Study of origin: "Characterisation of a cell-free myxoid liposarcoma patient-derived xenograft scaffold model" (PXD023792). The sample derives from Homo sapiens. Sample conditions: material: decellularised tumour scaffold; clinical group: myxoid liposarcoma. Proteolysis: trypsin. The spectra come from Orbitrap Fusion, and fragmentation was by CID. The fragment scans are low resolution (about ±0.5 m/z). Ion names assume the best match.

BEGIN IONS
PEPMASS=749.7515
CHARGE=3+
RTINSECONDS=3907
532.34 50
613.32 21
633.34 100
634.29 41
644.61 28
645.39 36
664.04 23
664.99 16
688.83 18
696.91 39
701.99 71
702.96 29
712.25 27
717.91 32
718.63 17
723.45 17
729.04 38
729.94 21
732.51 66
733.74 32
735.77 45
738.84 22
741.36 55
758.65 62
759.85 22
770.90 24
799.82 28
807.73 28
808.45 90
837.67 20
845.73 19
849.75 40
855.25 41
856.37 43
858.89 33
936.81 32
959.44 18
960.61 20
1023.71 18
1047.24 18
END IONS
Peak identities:
532.34,y3 +GVK(tmt)
633.34,y4 +T
732.51,y5 +V
845.73,y6 +L
959.44,y7 +N
696.91,y11++
855.25,b5
701.99,b10++
758.65,b11++ +L
858.89,b13++ +VT
936.81,b15++ +GV
613.32,a3 or y9++
634.29,y4 isotope
Suggested sequence: (tmt)-C(mmts)VYTIPAHQNLVTGVK(tmt), 99%
Modified residues: a TMT 6/10/11-plex tag on the N-terminus, methylthio (MMTS) blocking on C1 and a TMT 6/10/11-plex tag on K16
Calculated mass: 2246.2321 Da
Precursor mass error: +0.2 ppm
Share of listed intensity explained: 42%
Cleavages seen: 7 of 15
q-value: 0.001
Taxon: Homo sapiens
Residues whose order the peaks leave open: C1-I5, P6-Q9, G14-V15